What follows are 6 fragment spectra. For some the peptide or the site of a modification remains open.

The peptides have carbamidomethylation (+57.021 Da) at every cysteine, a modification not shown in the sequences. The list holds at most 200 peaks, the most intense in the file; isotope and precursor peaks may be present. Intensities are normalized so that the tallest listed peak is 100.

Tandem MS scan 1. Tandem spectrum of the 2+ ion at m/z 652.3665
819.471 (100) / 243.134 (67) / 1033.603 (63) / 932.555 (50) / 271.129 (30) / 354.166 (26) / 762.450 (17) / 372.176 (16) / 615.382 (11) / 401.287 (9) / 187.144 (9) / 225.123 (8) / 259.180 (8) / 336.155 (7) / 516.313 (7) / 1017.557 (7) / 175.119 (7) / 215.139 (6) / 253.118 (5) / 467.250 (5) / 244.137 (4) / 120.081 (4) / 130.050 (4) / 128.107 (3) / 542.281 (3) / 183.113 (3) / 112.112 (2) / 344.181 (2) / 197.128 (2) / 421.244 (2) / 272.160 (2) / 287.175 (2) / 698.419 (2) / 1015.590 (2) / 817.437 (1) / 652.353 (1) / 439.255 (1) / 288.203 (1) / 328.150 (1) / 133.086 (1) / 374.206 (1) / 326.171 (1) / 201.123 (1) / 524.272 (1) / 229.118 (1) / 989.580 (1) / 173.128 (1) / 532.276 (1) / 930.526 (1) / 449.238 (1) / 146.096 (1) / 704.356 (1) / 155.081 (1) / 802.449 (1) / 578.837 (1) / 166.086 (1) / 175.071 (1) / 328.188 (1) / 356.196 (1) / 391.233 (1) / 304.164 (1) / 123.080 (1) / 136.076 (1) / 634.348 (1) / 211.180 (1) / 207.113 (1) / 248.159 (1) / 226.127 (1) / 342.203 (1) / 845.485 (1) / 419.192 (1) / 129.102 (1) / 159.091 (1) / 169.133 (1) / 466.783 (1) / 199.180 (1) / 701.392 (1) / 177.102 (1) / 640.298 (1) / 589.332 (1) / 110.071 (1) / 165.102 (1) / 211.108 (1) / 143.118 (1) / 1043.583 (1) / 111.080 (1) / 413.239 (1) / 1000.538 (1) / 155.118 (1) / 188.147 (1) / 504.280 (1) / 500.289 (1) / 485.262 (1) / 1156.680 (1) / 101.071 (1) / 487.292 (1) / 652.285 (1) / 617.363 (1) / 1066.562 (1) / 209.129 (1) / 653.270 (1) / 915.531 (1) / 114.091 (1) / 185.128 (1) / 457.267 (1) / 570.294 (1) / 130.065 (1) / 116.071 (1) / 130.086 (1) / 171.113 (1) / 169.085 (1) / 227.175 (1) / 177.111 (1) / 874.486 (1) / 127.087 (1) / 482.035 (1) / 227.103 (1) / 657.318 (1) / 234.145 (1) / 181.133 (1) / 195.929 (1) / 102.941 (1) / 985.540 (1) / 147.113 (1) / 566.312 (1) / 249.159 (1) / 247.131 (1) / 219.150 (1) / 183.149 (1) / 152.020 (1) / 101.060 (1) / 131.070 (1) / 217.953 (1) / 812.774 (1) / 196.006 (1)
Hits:
- [Acetyl]-DITLGFVDLLR, probability 0.70
Assignments:
120.081	Imm-F
130.050	a1
143.118	int LG-CO
171.113	int LG
175.119	y1
187.144	int IT-CO
188.147	int IT-CO+i
197.128	int IT-H2O
199.180	int LL-CO
201.123	int DL-CO
215.139	int IT
227.175	int LL
229.118	int DL
243.134	a2
244.137	a2+i
253.118	b2-H2O
271.129	b2
272.160	int TLG
288.203	y2
304.164	int GFV
328.188	int VDL
342.203	int DLL
344.181	a3
354.166	b3-H2O
372.176	b3
401.287	y3
419.192	int GFVD
457.267	a4
466.783	y8²⁺
467.250	b4-H2O
485.262	b4
516.313	y4
524.272	b5-H2O
542.281	b5
615.382	y5
762.450	y6
802.449	y7-NH3
819.471	y7
915.531	y8-NH3
932.555	y8
1015.590	y9-H2O
1033.603	y9

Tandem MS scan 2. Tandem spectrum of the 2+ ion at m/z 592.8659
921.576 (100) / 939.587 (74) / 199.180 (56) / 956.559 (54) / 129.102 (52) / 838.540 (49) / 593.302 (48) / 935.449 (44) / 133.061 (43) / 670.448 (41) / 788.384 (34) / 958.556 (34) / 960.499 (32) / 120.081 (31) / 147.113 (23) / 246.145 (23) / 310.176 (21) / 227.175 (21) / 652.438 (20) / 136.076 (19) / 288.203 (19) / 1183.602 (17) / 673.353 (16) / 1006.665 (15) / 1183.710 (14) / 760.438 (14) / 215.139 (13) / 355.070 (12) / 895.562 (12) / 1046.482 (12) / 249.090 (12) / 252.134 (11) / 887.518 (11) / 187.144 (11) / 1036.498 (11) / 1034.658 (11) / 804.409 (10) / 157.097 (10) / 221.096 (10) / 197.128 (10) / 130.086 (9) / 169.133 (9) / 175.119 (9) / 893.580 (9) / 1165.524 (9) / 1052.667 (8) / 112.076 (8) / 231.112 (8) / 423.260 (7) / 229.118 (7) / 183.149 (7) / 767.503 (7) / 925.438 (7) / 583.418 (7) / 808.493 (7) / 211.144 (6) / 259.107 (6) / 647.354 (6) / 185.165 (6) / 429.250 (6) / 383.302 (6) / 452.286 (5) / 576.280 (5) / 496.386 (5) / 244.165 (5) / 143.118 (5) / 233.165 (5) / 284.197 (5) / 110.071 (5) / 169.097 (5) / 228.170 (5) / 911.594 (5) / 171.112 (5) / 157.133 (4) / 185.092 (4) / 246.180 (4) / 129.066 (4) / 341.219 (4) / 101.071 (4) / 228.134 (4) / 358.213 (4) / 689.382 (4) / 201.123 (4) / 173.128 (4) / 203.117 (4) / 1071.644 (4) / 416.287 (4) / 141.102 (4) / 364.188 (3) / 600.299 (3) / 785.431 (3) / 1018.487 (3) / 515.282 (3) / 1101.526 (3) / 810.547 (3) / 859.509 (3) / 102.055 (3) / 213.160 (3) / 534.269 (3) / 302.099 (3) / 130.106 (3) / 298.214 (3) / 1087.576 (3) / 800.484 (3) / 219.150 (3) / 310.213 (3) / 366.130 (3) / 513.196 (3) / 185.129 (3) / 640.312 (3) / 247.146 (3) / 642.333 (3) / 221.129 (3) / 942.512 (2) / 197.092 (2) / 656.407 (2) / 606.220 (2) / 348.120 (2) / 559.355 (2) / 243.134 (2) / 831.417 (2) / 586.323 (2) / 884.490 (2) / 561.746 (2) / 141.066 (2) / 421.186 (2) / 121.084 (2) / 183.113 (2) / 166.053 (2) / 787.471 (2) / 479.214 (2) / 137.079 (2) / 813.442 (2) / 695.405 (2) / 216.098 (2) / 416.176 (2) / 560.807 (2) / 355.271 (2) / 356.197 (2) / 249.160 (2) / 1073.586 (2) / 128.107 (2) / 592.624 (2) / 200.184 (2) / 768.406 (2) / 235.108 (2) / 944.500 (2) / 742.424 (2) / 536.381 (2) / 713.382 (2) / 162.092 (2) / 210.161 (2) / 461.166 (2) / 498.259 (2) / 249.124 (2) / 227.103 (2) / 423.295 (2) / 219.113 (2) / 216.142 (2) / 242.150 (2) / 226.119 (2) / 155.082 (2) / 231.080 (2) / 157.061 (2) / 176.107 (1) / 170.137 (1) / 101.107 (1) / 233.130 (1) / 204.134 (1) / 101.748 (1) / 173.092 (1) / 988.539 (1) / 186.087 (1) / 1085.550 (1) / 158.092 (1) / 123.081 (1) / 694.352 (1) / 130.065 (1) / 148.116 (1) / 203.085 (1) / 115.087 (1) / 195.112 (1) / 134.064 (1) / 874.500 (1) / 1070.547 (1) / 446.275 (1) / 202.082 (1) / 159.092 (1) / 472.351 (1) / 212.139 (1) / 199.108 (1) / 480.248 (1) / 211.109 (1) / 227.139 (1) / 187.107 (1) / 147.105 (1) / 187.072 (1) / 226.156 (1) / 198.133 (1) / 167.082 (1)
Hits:
- KVPVLLLCNK at M+1, probability 0.85
Mods: only the fixed ones
Calculated monoisotopic mass: 1182.7159 Da
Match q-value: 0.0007
Assignments:
101.107	a1
129.102	y1-H2O
130.086	y1-NH3
130.106	y1-H2O+i
147.113	y1
148.116	y1+i
210.161	b2-H2O
211.144	b2-NH3
228.170	b2
421.186	y3
534.269	y4
647.354	y5
760.438	y6
859.509	y7
956.559	y8

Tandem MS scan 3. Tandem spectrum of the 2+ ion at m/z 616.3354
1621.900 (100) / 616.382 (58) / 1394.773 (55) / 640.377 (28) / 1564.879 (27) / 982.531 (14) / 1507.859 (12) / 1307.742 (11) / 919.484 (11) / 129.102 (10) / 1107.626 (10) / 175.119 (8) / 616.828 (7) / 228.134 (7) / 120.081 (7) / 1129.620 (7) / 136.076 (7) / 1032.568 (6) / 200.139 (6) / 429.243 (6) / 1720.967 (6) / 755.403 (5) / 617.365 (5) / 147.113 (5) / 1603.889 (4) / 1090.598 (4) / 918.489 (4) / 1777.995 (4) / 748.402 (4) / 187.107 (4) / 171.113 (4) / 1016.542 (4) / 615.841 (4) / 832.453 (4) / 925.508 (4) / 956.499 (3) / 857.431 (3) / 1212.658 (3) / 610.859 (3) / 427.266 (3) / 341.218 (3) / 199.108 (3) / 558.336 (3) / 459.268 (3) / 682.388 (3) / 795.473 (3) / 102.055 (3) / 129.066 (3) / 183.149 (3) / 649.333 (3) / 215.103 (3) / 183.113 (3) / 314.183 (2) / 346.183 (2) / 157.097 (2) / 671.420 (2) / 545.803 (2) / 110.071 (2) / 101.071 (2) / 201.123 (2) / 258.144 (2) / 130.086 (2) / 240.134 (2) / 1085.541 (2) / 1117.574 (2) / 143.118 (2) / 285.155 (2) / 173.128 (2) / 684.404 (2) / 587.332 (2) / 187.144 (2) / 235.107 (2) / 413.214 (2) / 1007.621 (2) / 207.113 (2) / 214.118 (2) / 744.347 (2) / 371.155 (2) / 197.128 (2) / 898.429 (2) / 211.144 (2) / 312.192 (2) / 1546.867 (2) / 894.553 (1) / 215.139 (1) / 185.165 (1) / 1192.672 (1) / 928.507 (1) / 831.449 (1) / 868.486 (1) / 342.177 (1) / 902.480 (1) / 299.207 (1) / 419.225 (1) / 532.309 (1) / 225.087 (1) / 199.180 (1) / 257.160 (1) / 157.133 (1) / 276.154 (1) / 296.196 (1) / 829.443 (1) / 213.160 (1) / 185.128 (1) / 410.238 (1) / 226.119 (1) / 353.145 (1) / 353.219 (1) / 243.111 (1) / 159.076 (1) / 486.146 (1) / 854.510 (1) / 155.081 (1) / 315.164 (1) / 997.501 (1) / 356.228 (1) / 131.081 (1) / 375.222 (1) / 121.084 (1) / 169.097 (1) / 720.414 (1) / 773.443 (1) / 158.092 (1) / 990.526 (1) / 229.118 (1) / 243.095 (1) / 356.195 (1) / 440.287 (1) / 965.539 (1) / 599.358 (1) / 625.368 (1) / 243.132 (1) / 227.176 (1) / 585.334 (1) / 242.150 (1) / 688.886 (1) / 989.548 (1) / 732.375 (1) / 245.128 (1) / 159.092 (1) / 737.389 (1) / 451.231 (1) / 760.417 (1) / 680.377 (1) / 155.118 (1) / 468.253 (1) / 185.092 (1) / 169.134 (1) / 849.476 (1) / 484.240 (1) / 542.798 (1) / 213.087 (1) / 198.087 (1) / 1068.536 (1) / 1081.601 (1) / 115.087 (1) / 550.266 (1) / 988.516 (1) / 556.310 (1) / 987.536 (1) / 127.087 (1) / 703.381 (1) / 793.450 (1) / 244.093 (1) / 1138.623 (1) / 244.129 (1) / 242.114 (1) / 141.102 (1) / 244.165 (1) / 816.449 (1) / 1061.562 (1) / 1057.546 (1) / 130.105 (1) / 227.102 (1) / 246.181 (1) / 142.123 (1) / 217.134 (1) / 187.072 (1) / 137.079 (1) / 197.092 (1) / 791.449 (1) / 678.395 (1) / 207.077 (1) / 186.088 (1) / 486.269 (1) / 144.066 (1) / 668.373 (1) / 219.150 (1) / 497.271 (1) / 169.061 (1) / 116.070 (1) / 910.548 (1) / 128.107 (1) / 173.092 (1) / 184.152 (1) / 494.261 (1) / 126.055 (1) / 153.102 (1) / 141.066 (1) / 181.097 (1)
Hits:
- TPLSCLVIGNR at M+2, probability 0.85
Mods: only the fixed ones
Calculated monoisotopic mass: 1228.6598 Da
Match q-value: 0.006
Assignments:
158.092	y1-NH3
171.113	a2
175.119	y1
181.097	b2-H2O
199.108	b2
312.192	b3
346.183	y3
451.231	y8-NH3²⁺
459.268	y4
558.336	y5
671.420	y6
831.449	y7
832.453	y7+i
918.489	y8

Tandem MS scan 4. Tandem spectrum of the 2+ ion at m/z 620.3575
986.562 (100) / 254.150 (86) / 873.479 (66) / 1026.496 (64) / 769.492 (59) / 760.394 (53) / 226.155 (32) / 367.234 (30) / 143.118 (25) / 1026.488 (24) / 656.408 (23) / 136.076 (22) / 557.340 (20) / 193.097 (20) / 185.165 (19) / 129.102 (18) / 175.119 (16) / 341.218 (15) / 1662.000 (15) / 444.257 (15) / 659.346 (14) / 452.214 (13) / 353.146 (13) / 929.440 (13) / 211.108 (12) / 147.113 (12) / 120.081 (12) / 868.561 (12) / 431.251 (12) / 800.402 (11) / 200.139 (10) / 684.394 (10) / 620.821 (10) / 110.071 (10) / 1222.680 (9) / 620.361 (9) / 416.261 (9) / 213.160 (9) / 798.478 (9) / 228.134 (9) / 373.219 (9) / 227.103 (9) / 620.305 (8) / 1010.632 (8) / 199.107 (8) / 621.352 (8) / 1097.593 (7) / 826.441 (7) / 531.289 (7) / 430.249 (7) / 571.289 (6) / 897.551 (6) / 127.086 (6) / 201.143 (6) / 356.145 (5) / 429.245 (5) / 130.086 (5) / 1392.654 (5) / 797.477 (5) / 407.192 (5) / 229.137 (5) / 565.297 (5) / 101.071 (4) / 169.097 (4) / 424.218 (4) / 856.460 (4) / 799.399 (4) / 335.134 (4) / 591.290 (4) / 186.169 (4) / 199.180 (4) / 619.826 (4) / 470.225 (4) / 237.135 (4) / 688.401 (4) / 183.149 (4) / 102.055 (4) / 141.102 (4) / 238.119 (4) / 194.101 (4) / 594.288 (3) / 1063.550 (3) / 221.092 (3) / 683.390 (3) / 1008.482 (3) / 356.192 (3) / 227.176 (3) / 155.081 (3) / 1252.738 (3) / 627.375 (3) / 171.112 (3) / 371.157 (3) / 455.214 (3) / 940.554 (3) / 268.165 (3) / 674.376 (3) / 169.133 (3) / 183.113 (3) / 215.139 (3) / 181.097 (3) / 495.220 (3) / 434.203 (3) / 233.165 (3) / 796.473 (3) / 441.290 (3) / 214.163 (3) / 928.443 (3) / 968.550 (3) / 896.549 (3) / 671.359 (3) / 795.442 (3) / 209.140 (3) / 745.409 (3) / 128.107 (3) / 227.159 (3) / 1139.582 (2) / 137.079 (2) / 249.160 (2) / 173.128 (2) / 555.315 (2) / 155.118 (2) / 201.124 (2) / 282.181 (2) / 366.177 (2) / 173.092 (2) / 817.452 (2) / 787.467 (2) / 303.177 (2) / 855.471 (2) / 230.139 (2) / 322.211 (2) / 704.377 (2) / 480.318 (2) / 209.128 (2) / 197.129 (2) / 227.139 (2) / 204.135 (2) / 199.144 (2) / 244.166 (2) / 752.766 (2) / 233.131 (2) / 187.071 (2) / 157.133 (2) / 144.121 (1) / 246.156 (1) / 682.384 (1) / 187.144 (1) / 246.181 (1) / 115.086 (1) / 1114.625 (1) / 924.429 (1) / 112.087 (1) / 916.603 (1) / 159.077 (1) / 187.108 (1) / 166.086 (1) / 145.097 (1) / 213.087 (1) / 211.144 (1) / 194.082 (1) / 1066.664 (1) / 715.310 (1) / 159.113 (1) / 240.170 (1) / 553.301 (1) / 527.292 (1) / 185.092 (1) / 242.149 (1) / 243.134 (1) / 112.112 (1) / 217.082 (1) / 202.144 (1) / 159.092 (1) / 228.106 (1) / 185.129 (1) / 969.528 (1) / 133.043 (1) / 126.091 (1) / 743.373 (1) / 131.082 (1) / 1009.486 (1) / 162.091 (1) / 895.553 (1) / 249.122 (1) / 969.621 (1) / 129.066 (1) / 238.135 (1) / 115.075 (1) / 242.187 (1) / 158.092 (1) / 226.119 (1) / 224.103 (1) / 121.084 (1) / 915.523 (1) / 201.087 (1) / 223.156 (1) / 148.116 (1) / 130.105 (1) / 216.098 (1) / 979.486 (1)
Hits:
- [Delta:H(2)C(2)]-VQLLTQDLQR, probability 0.85
Mods: an acetaldehyde adduct on the N-terminus
Calculated monoisotopic mass: 1238.6983 Da
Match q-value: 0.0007
Assignments:
101.071	Imm-Q
112.087	Imm-R-NH3
126.091	b1
158.092	y1-NH3
175.119	y1
226.155	a2
227.159	a2+i
254.150	b2
303.177	y2
367.234	b3
416.261	y3
480.318	b4
531.289	y4
620.361	precursor²⁺
659.346	y5
743.373	y6-NH3
760.394	y6
855.471	y7-H2O
856.460	y7-NH3
873.479	y7
968.550	y8-H2O
969.528	y8-NH3
986.562	y8
1097.593	y9-NH3
1114.625	y9

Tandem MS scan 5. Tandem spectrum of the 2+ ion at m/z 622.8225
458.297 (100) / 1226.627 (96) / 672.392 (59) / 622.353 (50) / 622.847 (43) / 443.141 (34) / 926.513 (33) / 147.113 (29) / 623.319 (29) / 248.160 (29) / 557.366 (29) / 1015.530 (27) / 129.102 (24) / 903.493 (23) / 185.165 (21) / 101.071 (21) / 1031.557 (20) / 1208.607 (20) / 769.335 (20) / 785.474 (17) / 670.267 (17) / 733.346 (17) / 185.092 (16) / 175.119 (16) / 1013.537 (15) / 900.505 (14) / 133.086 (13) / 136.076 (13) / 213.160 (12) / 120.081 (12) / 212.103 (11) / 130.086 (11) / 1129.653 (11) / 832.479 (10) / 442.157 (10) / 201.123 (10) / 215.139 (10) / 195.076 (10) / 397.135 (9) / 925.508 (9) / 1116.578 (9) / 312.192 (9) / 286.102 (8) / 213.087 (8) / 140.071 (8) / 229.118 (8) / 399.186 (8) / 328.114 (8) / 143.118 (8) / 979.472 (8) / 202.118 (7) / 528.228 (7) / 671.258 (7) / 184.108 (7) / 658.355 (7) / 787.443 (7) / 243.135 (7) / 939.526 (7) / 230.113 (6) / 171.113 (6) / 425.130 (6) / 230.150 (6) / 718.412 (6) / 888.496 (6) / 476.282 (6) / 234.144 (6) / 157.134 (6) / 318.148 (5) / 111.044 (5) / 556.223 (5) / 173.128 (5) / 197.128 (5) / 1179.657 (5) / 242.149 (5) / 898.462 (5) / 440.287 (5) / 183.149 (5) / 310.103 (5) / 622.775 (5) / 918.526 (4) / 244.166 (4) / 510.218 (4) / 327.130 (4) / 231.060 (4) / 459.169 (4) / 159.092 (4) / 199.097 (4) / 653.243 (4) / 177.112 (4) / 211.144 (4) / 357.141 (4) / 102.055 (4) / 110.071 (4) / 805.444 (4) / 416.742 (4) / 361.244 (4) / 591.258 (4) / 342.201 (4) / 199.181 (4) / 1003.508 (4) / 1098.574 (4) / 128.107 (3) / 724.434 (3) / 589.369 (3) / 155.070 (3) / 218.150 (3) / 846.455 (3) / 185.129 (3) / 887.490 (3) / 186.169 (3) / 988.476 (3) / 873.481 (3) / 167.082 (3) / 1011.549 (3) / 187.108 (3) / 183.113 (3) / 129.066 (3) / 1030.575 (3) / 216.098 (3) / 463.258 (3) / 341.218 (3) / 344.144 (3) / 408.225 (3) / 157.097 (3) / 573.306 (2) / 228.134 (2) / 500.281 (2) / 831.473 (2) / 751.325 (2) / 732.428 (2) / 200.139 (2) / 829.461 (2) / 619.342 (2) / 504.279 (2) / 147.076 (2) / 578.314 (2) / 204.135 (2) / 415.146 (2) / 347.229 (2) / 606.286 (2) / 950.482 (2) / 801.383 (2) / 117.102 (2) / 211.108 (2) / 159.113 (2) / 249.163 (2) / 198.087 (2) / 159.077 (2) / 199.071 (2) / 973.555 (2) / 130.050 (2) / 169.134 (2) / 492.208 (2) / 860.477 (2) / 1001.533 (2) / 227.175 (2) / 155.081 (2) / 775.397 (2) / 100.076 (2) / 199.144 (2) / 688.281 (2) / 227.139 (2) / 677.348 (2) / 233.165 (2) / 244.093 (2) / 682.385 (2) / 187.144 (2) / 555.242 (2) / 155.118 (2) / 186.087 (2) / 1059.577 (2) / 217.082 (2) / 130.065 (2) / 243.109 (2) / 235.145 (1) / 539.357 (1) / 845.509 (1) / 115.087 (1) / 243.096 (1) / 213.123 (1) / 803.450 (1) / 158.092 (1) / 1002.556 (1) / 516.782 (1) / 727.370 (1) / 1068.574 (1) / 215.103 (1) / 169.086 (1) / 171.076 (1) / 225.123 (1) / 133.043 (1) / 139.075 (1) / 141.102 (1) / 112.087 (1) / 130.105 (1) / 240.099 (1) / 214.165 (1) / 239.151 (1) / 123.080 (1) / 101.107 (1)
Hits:
- QTDDIDVPLTK, probability 0.99
Mods: none
Calculated monoisotopic mass: 1243.6296 Da
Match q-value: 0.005
Assignments:
101.071	a1
101.107	Imm-K
129.102	y1-H2O
130.086	y1-NH3
147.113	y1
169.134	int VP-CO
183.149	int PL-CO
187.108	int DV-CO
187.144	int LT-CO
197.128	int VP
199.071	int TD-H2O
201.123	int DI-CO
202.118	a2
211.144	int PL
212.103	b2-H2O
213.087	b2-NH3
215.103	int DV
215.139	int LT
217.082	int TD
229.118	int DI
230.113	b2
230.150	y2-H2O
231.060	int DD
248.160	y2
249.163	y2+i
312.192	int PLT
327.130	b3-H2O
328.114	b3-NH3
344.144	int DDI
361.244	y3
440.287	y4-H2O
442.157	b4-H2O
443.141	b4-NH3
458.297	y4
459.169	int DDID
539.357	y5-H2O
555.242	b5-H2O
556.223	b5-NH3
557.366	y5
670.267	b6-H2O
671.258	b6-NH3
672.392	y6
688.281	b6
769.335	b7-H2O
785.474	y7
900.505	y8
979.472	b9-H2O
1015.530	y9
1098.574	y10-H2O
1116.578	y10

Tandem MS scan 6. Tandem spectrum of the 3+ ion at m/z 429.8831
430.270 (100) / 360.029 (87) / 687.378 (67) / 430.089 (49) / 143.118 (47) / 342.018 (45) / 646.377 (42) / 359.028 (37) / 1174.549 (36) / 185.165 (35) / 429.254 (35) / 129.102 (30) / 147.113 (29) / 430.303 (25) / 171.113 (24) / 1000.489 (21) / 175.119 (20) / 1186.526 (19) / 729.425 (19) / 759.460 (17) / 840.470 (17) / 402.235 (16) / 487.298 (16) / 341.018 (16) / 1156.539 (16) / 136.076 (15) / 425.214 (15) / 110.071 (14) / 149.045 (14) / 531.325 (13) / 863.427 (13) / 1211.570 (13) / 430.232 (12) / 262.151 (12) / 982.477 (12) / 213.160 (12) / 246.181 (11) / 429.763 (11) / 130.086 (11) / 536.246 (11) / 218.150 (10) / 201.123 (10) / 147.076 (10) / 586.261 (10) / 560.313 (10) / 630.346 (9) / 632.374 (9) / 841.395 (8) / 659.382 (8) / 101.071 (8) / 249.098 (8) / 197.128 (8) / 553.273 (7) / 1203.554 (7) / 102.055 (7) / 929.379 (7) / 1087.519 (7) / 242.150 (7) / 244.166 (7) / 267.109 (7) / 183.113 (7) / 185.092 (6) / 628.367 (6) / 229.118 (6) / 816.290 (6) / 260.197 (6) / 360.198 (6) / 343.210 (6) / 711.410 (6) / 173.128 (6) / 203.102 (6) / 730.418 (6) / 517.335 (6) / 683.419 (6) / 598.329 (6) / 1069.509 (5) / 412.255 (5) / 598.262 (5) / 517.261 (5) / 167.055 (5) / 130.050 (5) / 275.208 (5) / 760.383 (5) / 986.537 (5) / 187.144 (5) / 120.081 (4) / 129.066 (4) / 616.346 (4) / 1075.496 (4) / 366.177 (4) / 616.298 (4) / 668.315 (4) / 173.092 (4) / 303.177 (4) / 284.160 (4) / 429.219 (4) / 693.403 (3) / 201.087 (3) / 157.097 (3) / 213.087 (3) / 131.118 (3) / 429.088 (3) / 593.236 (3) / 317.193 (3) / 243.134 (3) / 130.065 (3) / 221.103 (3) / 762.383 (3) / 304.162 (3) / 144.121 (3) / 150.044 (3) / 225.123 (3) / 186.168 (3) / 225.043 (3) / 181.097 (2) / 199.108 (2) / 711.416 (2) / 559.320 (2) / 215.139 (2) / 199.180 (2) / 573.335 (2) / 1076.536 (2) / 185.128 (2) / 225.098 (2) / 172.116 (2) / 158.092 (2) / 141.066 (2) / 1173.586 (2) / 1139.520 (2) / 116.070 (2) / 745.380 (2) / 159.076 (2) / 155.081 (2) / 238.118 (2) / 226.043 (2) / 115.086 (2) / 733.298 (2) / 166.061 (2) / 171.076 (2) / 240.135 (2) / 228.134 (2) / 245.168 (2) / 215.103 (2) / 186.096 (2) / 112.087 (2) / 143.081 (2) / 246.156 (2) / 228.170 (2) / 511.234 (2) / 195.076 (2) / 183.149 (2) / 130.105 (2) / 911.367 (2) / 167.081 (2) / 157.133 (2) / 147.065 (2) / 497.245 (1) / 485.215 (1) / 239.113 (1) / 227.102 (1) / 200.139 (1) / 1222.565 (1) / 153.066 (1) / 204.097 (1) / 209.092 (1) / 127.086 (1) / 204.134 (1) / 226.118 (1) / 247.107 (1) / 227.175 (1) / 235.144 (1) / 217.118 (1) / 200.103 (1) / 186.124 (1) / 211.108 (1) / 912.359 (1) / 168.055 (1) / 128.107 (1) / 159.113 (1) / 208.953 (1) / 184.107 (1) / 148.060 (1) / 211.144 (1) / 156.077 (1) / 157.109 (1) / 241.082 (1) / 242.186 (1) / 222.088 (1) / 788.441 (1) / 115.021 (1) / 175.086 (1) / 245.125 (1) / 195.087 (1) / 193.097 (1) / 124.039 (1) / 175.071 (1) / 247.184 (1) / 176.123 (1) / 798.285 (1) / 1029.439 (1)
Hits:
- ISSHTNCE[Methyl]VVK, probability 0.85
Mods: methylation on E8
Calculated monoisotopic mass: 1286.6289 Da
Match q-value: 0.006
Assignments:
110.071	Imm-H
129.102	y1-H2O
130.086	y1-NH3
147.113	y1
173.128	y3²⁺
183.113	b2-H2O
201.123	b2
228.170	y2-H2O
246.181	y2
247.184	y2+i
425.214	b4
762.383	y6
863.427	y7
982.477	y8-H2O
1000.489	y8
1069.509	y9-H2O
1087.519	y9
1156.539	y10-H2O
1174.549	y10

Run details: Sample source (organism): Nicotiana benthamiana. For digestion, trypsin was used. Note that fragments of known charge are reported as if singly charged.